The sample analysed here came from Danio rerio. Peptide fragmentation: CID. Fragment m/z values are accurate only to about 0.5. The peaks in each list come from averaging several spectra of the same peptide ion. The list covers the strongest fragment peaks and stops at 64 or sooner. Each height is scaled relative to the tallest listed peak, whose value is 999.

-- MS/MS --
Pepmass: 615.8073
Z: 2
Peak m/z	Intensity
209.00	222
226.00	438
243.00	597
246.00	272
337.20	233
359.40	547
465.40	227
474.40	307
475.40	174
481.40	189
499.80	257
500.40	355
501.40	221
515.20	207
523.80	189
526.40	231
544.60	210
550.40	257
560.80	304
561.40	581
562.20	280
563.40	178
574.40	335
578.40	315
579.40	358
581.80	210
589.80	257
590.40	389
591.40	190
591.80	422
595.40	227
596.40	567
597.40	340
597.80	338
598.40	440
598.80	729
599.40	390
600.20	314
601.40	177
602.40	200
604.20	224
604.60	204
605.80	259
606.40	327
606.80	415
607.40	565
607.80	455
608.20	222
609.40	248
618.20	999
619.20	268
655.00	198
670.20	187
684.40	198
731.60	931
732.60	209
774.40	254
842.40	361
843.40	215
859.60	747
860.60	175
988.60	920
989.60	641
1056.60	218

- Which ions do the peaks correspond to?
  359.40 y3, 474.40 y4, 561.40 y5, 618.20 y6, 731.60 y7, 859.60 y8, 988.60 y9, 243.00 b2, 500.40 b4, 1056.60 b10, 595.40 b5-H2O, 606.80 precursor-H2O 2+, 619.20 y6 iso1, 732.60 y7 iso1, 860.60 y8 iso1, 989.60 y9 iso1

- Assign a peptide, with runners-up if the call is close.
  NQEQLGSDIAR [99%]

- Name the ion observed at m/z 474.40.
  You are looking at y4 at m/z 474.40, which corresponds to the last 4 residues (DIAR), charge 1+.

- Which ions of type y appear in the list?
  y3, y4, y5, y6, y7, y8 and y9.